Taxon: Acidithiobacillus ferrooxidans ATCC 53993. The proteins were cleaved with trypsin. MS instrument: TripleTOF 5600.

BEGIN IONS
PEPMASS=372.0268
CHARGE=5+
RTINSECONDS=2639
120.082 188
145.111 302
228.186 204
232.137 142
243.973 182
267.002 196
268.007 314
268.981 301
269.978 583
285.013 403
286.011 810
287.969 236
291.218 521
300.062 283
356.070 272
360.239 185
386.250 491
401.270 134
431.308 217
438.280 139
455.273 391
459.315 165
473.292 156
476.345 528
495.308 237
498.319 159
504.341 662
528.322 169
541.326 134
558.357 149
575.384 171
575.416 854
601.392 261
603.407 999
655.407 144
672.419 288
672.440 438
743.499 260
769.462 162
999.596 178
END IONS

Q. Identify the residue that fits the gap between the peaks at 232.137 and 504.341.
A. Gap: 272.204 | Match: lysine (K) with an iTRAQ 4-plex tag | Residue mass: 272.197

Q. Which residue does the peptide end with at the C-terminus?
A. That is arginine (R).

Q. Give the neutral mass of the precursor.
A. Taking the proton mass 1.00728 off the m/z and then multiplying by 5 gives 1855.098 Da.

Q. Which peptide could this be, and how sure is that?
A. [+144.1021]-SK[+144.1021]VPALDANPQK[+144.1021]R
Estimated confidence: very strong, 99%

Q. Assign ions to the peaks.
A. 232.14: b1, 386.25: b5++, 476.35: a2, 504.34: b2, 558.36: y3-NH3, 575.38: y3, 575.42: a3, 603.41: b3, 655.41: y4-NH3, 672.42: y4, 999.60: b7

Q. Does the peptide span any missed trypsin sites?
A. It contains 2, located after K2 and K12.

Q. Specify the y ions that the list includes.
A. y3 and y4.

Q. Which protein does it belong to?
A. Small ribosomal subunit protein uS12 (rpsL, B5ELX4), residues 19 to 31.